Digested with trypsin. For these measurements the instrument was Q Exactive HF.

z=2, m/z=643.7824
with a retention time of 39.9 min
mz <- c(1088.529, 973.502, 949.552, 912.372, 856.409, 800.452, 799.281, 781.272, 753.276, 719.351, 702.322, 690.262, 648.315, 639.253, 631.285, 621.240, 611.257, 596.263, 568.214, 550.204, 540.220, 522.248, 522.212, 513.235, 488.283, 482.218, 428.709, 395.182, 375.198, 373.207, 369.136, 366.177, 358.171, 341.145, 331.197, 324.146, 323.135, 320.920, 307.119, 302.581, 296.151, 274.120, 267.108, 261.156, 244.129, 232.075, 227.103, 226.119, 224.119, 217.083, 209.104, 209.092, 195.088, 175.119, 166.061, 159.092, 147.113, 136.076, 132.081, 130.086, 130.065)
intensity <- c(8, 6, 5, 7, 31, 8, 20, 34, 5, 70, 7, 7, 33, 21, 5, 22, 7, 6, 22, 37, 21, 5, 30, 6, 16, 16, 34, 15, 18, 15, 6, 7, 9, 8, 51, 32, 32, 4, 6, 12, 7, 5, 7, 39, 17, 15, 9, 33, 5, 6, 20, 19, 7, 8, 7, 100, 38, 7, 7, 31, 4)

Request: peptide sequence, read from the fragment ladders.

A neutral mass of 1285.550 Da follows from the precursor at m/z 643.7824 with charge 2+.

y-ion ladder, read starting at the C-terminus, from H2O plus a proton (19.018):
y1 147.113: +128.095 = K
y2 261.156: +114.043 = N
y3 375.198: +114.042 = N
y4 488.283: +113.085 = L/I
y5 648.315: +160.032 = C(+57.02)
y6 719.351: +71.036 = A
y7 856.409: +137.058 = H
From: last y ion; to: whole peptide (MH+); difference: 430.15 = a stretch that the mass alone does not identify

The b series goes from the N-terminus, and its starting value is a proton (1.007):
b ion 568.214: +567.207 = a stretch that the mass alone does not identify
b ion 639.253: +71.039 = A
b ion 799.281: +160.028 = C(+57.02)
b ion 912.372: +113.091 = L/I
From the last b ion to the whole peptide (MH+ - H2O): 356.17 = a stretch that the mass alone does not identify

Partial sequence: [gap 430.15]HAC(cam)LNNK. L stands for leucine or isoleucine, which have the same mass.

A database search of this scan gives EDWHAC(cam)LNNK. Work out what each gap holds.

- EDW: calculated 430.149, observed 430.15
The peptide's calculated mass is 1285.551 Da.

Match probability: 99%
Peak labels: 130.086 y1-NH3, 147.113 y1, 159.092 immonium W, 209.104 internal HA, 217.083 a2, 232.075 internal AC(cam), 244.129 y2-NH3, 261.156 y2, 274.120 internal C(cam)L, 296.151 internal WH-CO, 324.146 internal WH, 358.171 y3-NH3, 369.136 internal HAC(cam), 375.198 y3, 395.182 internal WHA, 428.709 y7++, 482.218 internal HAC(cam)L, 488.283 y4, 513.235 y8-NH3++, 540.220 a4, 550.204 b4-H2O, 568.214 b4, 611.257 a5, 621.240 b5-H2O, 631.285 y5-NH3, 639.253 b5, 648.315 y5, 702.322 y6-NH3, 719.351 y6, 781.272 b6-H2O, 799.281 b6, 856.409 y7, 912.372 b7